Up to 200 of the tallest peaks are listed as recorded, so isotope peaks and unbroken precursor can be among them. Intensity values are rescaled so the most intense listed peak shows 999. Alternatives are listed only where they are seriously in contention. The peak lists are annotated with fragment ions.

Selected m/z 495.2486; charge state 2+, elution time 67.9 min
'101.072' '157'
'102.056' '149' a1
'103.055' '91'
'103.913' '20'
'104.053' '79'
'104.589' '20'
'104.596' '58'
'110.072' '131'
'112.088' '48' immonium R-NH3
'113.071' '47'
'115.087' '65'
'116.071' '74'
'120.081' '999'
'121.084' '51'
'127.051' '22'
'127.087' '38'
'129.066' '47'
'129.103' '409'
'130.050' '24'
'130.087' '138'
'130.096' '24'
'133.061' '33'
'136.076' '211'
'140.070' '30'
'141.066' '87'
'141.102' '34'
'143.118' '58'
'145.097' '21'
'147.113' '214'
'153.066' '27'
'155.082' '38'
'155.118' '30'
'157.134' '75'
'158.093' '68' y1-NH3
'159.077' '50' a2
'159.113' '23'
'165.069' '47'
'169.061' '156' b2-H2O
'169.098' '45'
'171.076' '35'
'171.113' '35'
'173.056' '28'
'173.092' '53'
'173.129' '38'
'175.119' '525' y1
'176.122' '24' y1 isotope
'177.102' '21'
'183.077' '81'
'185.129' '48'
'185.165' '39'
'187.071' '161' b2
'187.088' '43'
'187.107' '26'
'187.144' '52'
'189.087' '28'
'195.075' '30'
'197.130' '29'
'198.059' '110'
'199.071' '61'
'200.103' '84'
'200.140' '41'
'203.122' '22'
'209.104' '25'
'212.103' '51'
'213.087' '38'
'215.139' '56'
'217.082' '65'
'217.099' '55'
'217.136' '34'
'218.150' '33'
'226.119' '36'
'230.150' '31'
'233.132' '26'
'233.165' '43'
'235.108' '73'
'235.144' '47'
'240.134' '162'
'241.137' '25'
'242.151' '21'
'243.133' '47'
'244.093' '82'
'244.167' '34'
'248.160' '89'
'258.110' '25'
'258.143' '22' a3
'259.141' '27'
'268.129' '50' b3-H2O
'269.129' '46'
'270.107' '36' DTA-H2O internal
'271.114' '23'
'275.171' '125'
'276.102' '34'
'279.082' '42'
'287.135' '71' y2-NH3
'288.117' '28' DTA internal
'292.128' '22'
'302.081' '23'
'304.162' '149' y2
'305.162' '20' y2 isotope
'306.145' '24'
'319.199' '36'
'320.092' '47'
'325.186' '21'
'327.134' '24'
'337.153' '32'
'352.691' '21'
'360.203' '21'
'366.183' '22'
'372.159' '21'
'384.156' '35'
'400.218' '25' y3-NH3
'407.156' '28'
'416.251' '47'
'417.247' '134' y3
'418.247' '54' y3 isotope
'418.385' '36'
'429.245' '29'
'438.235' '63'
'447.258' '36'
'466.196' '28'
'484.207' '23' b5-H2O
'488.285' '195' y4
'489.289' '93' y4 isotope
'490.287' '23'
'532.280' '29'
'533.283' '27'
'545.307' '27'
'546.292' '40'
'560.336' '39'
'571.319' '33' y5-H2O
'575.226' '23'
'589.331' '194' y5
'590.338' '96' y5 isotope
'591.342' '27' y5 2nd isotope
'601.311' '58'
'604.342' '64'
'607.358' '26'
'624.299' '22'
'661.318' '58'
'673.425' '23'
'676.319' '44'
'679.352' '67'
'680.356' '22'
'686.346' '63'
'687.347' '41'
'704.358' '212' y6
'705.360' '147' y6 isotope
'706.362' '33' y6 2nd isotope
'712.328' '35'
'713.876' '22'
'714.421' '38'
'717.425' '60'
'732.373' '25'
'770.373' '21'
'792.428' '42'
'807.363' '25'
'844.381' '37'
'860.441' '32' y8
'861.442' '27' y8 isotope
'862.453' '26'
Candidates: {"EGVDTAIER": "near certain"}
Modified residues: none | Chemical formula: C40H68N12O17 | Bond coverage: 8 of 8 | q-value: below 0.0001 | Residues the ladder does not order: none

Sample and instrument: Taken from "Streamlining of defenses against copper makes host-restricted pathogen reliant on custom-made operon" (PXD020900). The sample was prepared from Bordetella bronchiseptica. The sample: material: cells; medium: Stainer-Scholte medium. The peptides come from proteins digested with trypsin. Instrument for these spectra: Q Exactive.